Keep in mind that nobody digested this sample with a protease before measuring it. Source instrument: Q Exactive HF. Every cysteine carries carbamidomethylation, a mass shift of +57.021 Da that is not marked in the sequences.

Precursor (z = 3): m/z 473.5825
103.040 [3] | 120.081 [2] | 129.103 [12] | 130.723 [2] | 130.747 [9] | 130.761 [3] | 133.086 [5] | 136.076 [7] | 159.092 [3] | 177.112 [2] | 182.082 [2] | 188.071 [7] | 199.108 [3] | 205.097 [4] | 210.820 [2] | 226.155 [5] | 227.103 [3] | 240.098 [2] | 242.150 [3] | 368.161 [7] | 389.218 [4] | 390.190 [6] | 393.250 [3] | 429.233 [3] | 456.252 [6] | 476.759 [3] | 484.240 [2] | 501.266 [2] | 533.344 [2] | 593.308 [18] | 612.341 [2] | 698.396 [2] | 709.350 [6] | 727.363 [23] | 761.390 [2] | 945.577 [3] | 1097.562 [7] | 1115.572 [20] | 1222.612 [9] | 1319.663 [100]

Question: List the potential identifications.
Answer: VPEKEKDPKYW, 99%

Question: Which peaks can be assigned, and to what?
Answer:
y1: 205.097
y2: 368.161
y4: 593.308
y9: 1222.612
y10: 1319.663
int(PE-28): 199.108
int(PK): 226.155
int(PE): 227.103
int(PKY): 389.218
int(PEKE): 484.240
int(KEKD): 501.266
int(PEKEKD): 727.363
imm(Y): 136.076
imm(W): 159.092

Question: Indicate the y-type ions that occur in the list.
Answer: y1, y2, y4, y9 and y10.

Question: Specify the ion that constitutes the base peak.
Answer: m/z 1319.663, ion y10, the last 10 residues (PEKEKDPKYW), charge 1+.

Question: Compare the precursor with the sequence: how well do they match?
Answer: The theoretical value, m/z 473.5820, yields a relative error of +1.1 ppm.